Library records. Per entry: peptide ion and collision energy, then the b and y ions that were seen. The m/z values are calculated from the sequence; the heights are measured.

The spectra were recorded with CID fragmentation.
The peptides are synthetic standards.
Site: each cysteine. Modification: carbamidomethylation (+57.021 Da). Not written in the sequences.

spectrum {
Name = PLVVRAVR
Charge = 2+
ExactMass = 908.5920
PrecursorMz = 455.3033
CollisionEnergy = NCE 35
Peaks
175.119 64% y_1
211.144 54% b_2
251.166 5% y_4++
274.187 16% y_2
283.195 1% b_5++
300.701 5% y_5++
310.213 22% b_3
318.713 4% b_6++
345.224 23% y_3
350.235 33% y_6++
368.247 5% b_7++
406.777 16% y_7++
409.281 8% b_4
501.326 8% y_4
565.382 13% b_5
600.394 13% y_5
636.419 18% b_6
699.462 18% y_6
735.488 100% b_7
812.547 4% y_7
}

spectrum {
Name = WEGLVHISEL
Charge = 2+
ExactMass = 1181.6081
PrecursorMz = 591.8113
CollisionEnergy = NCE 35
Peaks
261.145 4% y_2
316.129 32% b_2
348.177 6% y_3
349.198 1% y_6++
373.151 6% b_3
405.740 1% y_7++
418.227 1% b_7++
434.250 1% y_8++
461.261 13% y_4
486.235 8% b_4
498.772 3% y_9++
526.264 40% b_9++
585.303 2% b_5
598.320 8% y_5
697.388 21% y_6
722.362 9% b_6
810.472 4% y_7
835.446 14% b_7
867.493 100% y_8
922.478 17% b_8
996.536 8% y_9
1051.521 12% b_9
}

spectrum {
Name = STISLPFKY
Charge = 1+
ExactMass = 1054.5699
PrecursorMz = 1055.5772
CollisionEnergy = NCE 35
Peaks
302.171 1% b_3
310.176 8% y_2
389.203 1% b_4
457.245 4% y_3
502.287 2% b_5
554.297 100% y_4
599.340 1% b_6
667.381 9% y_5
746.408 3% b_7
754.413 15% y_6
867.497 4% y_7
874.503 22% b_8
968.545 1% y_8
}

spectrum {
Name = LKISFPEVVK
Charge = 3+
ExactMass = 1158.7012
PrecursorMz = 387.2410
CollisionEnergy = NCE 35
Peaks
147.113 1% y_1
173.128 1% y_3++
178.139 1% b_3++
221.655 1% b_4++
242.186 2% b_2
246.181 1% y_2
286.176 100% y_5++
295.189 27% b_5++
343.715 6% b_6++
345.250 8% y_3
355.270 1% b_3
359.710 4% y_6++
403.226 1% y_7++
408.237 4% b_7++
442.302 3% b_4
457.771 3% b_8++
459.768 5% y_8++
474.292 9% y_4
507.305 1% b_9++
523.816 7% y_9++
571.345 42% y_5
589.371 25% b_5
686.424 1% b_6
718.413 1% y_6
805.445 1% y_7
815.466 1% b_7
914.535 1% b_8
918.529 1% y_8
}

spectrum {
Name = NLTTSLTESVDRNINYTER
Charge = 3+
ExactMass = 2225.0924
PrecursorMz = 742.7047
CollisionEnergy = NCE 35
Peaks
228.134 37% b_2
284.640 1% y_4++
304.162 1% y_2
329.182 19% b_3
398.203 1% y_6++
405.209 5% y_3
430.230 4% b_4
455.225 2% y_7++
517.262 7% b_5
533.275 24% y_8++
568.273 15% y_4
630.346 11% b_6
640.323 18% y_10++
659.336 9% b_12++
682.315 44% y_5
683.839 33% y_11++
716.357 20% b_13++
748.360 8% y_12++
772.899 33% b_14++
795.400 7% y_6
798.884 100% y_13++
829.921 6% b_15++
860.436 3% b_8
909.442 8% y_7
911.453 6% b_16++
947.468 3% b_9
1046.536 3% b_10
1056.532 7% y_18++
1065.544 3% y_8
1161.563 2% b_11
1180.571 1% y_9
1317.664 1% b_12
1431.707 1% b_13
}

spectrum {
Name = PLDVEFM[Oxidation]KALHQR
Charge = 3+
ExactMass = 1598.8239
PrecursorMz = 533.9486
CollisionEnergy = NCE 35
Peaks
152.092 1% y_2++
175.119 6% y_1
211.144 7% b_2
220.622 2% y_3++
277.164 1% y_4++
303.178 4% y_2
312.682 1% y_5++
326.171 8% b_3
376.730 1% y_6++
425.239 3% b_4
440.236 9% y_3
450.248 2% y_7++
488.744 2% b_8++
523.782 7% y_8++
524.263 31% b_9++
553.320 7% y_4
554.282 7% b_5
580.805 1% b_10++
588.303 10% y_9++
624.358 7% y_5
637.837 17% y_10++
649.334 3% b_11++
695.351 100% y_11++
701.350 2% b_6
713.363 2% b_12++
751.893 33% y_12++
752.453 33% y_6
848.386 2% b_7
899.488 1% y_7
976.481 1% b_8
1046.556 1% y_8
1047.518 1% b_9
1160.602 1% b_10
}

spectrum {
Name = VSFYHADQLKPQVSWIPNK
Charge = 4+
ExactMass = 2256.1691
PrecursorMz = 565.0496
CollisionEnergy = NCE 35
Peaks
187.108 4% b_2
236.150 1% y_4++
261.156 1% y_2
317.653 1% b_5++
329.190 1% y_5++
334.176 1% b_3
353.171 1% b_6++
358.208 4% y_3
397.205 1% b_10+++
399.564 1% y_10+++
410.685 1% b_7++
422.240 1% y_7++
429.556 1% b_11+++
437.259 1% y_11+++
471.293 2% y_4
472.242 1% b_12+++
474.714 1% b_8++
479.945 1% y_12+++
497.239 1% b_4
505.265 2% b_13+++
518.288 1% y_13+++
531.256 1% b_9++
534.795 5% y_9++
587.653 5% y_15+++
595.304 1% b_10++
596.302 1% b_15+++
598.843 1% y_10++
633.997 2% b_16+++
634.298 2% b_5
642.007 6% y_16+++
643.830 1% b_11++
655.385 1% y_11++
657.372 4% y_5
666.348 1% b_17+++
691.030 100% y_17+++
704.362 1% b_18+++
705.336 1% b_6
707.859 3% b_12++
719.414 1% y_12++
720.041 82% y_18+++
744.404 2% y_6
757.394 4% b_13++
776.928 1% y_13++
800.910 2% b_14++
812.446 2% y_14++
820.362 1% b_7
843.472 1% y_7
880.976 1% y_15++
893.949 3% b_15++
948.421 1% b_8
950.491 1% b_16++
962.507 1% y_16++
971.531 1% y_8
999.018 1% b_17++
1061.505 1% b_9
1068.584 1% y_9
1189.600 1% b_10
1196.679 1% y_10
}

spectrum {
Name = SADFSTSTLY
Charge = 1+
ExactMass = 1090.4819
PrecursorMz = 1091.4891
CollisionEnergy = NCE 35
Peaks
396.213 1% y_3
421.172 1% b_4
483.245 1% y_4
508.204 2% b_5
584.293 3% y_5
609.251 6% b_6
671.325 3% y_6
696.284 5% b_7
797.331 16% b_8
818.393 2% y_7
910.415 100% b_9
933.420 1% y_8
1004.457 1% y_9
}

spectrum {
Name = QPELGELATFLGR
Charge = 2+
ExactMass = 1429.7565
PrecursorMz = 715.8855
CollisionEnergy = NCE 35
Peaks
226.119 1% b_2
232.140 19% y_2
345.224 29% y_3
355.161 1% b_3
389.235 1% y_7++
468.245 3% b_4
482.267 1% y_9++
492.293 68% y_4
525.267 1% b_5
538.809 7% y_10++
593.341 88% y_5
603.330 8% y_11++
651.856 5% y_12++
654.309 1% b_6
664.378 100% y_6
767.393 3% b_7
777.462 95% y_7
838.430 4% b_8
906.504 28% y_8
939.478 2% b_9
963.526 85% y_9
1076.610 9% y_10
1086.547 1% b_10
1199.631 2% b_11
1205.652 9% y_11
1256.652 1% b_12
1302.705 1% y_12
}

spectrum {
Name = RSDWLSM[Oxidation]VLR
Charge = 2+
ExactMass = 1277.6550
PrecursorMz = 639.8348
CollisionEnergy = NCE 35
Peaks
244.140 8% b_2
288.203 4% y_2
311.173 2% y_5++
359.167 100% b_3
373.185 2% b_6++
387.271 5% y_3
446.703 2% b_7++
496.237 4% b_8++
518.268 6% y_8++
534.307 4% y_4
545.247 8% b_4
552.779 4% b_9++
561.784 9% y_9++
621.339 32% y_5
658.331 11% b_5
734.423 5% y_6
745.363 5% b_6
892.398 8% b_7
920.502 98% y_7
991.467 15% b_8
1035.529 8% y_8
1104.551 24% b_9
1122.561 8% y_9
}